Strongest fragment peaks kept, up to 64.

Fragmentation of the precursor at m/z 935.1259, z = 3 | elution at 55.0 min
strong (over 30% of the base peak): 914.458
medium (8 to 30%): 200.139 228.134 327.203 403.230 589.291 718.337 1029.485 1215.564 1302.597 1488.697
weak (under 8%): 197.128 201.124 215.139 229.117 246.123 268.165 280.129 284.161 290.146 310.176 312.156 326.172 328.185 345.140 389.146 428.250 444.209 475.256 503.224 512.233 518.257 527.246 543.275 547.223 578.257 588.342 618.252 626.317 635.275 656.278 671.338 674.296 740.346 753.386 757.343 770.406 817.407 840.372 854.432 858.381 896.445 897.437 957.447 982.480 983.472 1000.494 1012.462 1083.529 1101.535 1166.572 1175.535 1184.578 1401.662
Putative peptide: NLVTDQVTETTLSVSWDPVEADIDR, probability 0.99
Modified residues: none
Formula: C120H191N31O46
Cleavages seen: 20 of 24
Source protein: Tenascin-N (Tnn, Q80Z71)
Species: Mus musculus
Neutral mass: 2802.356 Da
Residues the ladder does not order: N1-L2, T8-E9, T11-L12, D24-R25
Assigned peaks:
PV internal 197.128
a2 200.139
VT internal 201.124
TL internal 215.139
b2 228.134
VE internal 229.117
y2 290.146
b3-NH3 310.176
DPV internal 312.156
PVE internal 326.172
b3 327.203
TDQ internal 345.140
SWD internal 389.146
y3 403.230
b4 428.250
VTDQ internal 444.209
PVEAD internal 512.233
y4 518.257
b5 543.275
y5 589.291
b6 671.338
y6 718.337
b7 770.406
y7 817.407
b8-NH3 854.432
y8-H2O 896.445
y8-NH3 897.437
y8 914.458
b9-H2O 982.480
b9-NH3 983.472
b9 1000.494
y9-NH3 1012.462
y9 1029.485
b10-H2O 1083.529
b10 1101.535
b11-H2O 1184.578
y10 1215.564
y11 1302.597
y12 1401.662
y13 1488.697

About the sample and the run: The origin of the sample is Mus musculus. Experimental condition: strain: C57BL/6; material: knee joint cartilage; health: osteoarthritis (anterior cruciate ligament transection). Proteins were subjected to digestion with trypsin. Instrument: Q Exactive HF.